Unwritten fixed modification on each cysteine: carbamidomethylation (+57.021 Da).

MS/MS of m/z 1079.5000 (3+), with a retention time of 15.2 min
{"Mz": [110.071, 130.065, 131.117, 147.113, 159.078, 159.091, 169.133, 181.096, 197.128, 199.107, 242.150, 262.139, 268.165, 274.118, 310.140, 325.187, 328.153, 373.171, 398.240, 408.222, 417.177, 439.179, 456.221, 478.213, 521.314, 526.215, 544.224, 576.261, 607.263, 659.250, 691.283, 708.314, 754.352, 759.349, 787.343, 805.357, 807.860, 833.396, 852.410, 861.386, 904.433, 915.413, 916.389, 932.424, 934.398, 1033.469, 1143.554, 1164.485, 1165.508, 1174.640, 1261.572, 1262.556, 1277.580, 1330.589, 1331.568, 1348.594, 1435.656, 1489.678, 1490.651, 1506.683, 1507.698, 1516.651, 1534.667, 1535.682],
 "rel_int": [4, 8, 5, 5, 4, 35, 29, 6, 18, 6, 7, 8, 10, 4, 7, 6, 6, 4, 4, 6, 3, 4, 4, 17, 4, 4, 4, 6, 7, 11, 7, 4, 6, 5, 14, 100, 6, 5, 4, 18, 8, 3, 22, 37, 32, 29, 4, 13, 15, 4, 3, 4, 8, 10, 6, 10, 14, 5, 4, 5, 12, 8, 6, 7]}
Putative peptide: LQDYGFHAPTMSWPVAGTLMVEPTESEDK, 0.99
Modifications: none
Calculated mass: 3235.4842 Da
Precursor error: -1.9 ppm
Share of listed intensity explained: 82%
Bond coverage: 17 of 28
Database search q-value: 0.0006
Identified fragments: y7 805.357, b8 932.424, imm. W 159.091, y8 934.398, y9 1033.469, int PV-CO 169.133, y8-H2O 916.389, int PV 197.128, b7 861.386, y4 478.213, y13 1435.656, y7-H2O 787.343, int PTESED 659.250, b12 1348.594, int PVA 268.165, b12-H2O 1330.589, b13-H2O 1516.651, y2 262.139, a8 904.433, y11 1277.580, y6-NH3 691.283, y5 607.263, b13 iso1 1535.682, b2 242.150, int PT 199.107, int PVAG 325.187, b12-NH3 1331.568, b13 1534.667, int PT-H2O 181.096, b14-NH3++ 807.860, y1 147.113, y14-NH3 1489.678, y14 1506.683, a7 833.396, int SW 274.118, int GT 159.078, y3-H2O 373.171, y6 708.314, imm. H 110.071, int PTESE 544.224, b21-NH3++ 1143.554, b8-NH3 915.413, int PTMS 417.177, b11 1261.572

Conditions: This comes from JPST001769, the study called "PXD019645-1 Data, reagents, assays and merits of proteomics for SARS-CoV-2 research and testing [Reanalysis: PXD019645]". Enzyme used for proteolysis: trypsin. The instrument used was Orbitrap Fusion Lumos.